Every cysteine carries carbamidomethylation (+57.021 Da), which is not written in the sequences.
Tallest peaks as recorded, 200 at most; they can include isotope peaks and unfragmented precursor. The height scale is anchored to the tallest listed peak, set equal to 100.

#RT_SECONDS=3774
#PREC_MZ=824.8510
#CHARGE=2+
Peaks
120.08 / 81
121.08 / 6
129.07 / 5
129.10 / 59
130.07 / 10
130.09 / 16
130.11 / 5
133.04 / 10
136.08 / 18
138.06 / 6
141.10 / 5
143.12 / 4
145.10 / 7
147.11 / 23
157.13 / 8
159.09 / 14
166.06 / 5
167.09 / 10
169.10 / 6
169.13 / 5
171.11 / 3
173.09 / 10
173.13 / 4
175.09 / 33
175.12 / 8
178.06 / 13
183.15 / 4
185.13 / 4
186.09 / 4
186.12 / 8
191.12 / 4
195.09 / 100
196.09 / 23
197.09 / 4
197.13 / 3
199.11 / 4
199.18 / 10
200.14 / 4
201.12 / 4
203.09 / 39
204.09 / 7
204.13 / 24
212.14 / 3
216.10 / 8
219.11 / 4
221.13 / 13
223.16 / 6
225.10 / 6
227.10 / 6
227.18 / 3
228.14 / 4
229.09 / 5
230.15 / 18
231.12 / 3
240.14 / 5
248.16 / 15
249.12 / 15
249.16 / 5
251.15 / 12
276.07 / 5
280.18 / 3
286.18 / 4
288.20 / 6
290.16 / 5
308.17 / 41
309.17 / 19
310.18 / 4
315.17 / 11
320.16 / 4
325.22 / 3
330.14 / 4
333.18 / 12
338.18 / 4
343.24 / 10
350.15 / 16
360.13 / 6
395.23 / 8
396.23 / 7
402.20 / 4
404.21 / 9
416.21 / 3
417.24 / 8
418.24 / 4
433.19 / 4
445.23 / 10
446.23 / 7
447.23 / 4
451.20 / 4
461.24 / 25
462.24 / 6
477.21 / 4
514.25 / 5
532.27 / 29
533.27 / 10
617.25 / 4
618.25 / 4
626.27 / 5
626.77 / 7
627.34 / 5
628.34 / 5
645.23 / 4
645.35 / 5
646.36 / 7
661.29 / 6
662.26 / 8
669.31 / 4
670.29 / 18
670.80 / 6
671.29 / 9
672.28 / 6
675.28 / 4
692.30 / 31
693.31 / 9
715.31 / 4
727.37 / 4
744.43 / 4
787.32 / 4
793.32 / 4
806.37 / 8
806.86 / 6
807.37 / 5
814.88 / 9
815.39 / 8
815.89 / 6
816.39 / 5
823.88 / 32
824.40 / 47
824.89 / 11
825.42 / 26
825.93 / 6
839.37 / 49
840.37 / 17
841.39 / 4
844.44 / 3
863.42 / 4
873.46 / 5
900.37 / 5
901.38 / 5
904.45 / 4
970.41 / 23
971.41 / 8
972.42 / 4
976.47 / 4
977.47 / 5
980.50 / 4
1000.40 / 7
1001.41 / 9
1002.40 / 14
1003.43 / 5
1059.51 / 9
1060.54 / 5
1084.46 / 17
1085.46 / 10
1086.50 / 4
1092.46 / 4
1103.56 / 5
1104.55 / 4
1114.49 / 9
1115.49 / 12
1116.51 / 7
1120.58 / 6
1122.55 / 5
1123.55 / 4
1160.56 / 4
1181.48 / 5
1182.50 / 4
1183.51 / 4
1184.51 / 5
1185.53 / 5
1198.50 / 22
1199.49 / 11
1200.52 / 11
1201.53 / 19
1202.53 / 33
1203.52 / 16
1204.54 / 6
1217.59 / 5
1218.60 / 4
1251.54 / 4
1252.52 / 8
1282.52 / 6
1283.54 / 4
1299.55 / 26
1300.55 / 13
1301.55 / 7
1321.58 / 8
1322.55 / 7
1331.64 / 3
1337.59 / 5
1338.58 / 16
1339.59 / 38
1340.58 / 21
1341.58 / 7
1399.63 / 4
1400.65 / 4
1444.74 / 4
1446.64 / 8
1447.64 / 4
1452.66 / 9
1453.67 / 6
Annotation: 120.08 is imm(F); 121.08 is imm(F) iso1; 129.10 is y1-H2O; 130.09 is y1-NH3; 130.11 is y1-H2O iso1; 133.04 is imm(C(cam)); 147.11 is y1; 175.09 is a2; 186.12 is y2-H2O; 203.09 is b2; 204.09 is b2 iso1; 204.13 is y2; 315.17 is y3-H2O; 330.14 is internal TNN; 333.18 is y3; 350.15 is b3; 360.13 is internal NNM; 404.21 is y4; 433.19 is b4-H2O; 451.20 is b4; 461.24 is y5; 462.24 is y5 iso1; 477.21 is internal FTNN; 532.27 is y6; 533.27 is y6 iso1; 662.26 is b6-NH3; 675.28 is y7-NH3; 692.30 is y7; 693.31 is y7 iso1; 715.31 is y13-NH3 2+; 839.37 is y8; 840.37 is y8 iso1; 970.41 is y9; 1084.46 is y10; 1085.46 is y10 iso1; 1198.50 is y11; 1199.49 is y11 iso1; 1282.52 is y12-NH3; 1299.55 is y12; 1300.55 is y12 iso1; 1301.55 is y12 iso2
Potential peptides:
1. MAFTNNMFCAGAEGK, 0.99
Mods: only the fixed ones | Calculated mass: 1647.6844 Da | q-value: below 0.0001 | Observed mass: 1647.687 Da | Order not fixed by the main ion series: M1-A2

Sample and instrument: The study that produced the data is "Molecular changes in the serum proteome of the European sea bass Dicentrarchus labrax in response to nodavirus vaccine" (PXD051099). Organism(s): Dicentrarchus labrax. Serum proteins run briefly into SDS-PAGE, excised as a single band, trypsin digested; peptides separated by reverse-phase nanoLC (Vanquish Neo) and analysed label-free on an Orbitrap Exploris 480. Proteolytic enzyme: trypsin. The mass spectrometer was Orbitrap Exploris 480.